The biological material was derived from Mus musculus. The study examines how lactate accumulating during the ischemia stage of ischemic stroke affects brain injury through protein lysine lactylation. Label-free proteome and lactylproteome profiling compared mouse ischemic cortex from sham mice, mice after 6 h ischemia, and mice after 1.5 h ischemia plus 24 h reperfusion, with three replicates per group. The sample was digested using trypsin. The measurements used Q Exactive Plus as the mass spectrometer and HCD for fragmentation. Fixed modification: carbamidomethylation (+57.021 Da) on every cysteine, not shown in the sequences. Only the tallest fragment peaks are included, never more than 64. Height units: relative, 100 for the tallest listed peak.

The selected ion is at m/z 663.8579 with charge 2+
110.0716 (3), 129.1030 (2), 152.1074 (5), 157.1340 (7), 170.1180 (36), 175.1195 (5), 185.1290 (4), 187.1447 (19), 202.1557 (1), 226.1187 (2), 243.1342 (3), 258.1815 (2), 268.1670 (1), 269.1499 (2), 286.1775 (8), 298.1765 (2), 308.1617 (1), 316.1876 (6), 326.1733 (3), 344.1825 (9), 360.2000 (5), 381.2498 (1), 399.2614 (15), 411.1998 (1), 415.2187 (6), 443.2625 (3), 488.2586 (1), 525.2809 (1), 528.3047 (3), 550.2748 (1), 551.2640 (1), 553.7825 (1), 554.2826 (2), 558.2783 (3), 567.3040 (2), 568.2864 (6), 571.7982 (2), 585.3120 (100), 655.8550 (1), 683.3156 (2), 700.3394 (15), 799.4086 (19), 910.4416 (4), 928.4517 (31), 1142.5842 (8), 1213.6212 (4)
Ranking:
* IAK[+86.0368]EVDPQGQR [good]
PTMs: hydroxyisobutyrylation on K3 | Calculated mass: 1325.6939 Da | Matched intensity: 76% | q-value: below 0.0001 | From protein: Dynamin-1 (Dnm1, P39053) | Residues: 189-199 | Order not fixed by the main ion series: G9-Q10
Matched peaks:
157.13	a2
175.12	y1
185.13	b2
226.12	int(PQ)
258.18	int(AK[+86.0368]-CO)
286.18	int(AK[+86.0368])
316.19	int(K[+86.0368]E-CO)
326.17	int(K[+86.0368]E-H2O)
344.18	int(K[+86.0368]E)
360.20	y3
381.25	b3-H2O
399.26	b3
411.20	int(PQGQ)
415.22	int(AK[+86.0368]E)
488.26	y4
528.30	b4
558.28	int(K[+86.0368]EVD)
568.29	y5-NH3
571.80	y9++
585.31	y5
683.32	y6-NH3
700.34	y6
799.41	y7
910.44	y8-H2O
928.45	y8
1142.58	y9
1213.62	y10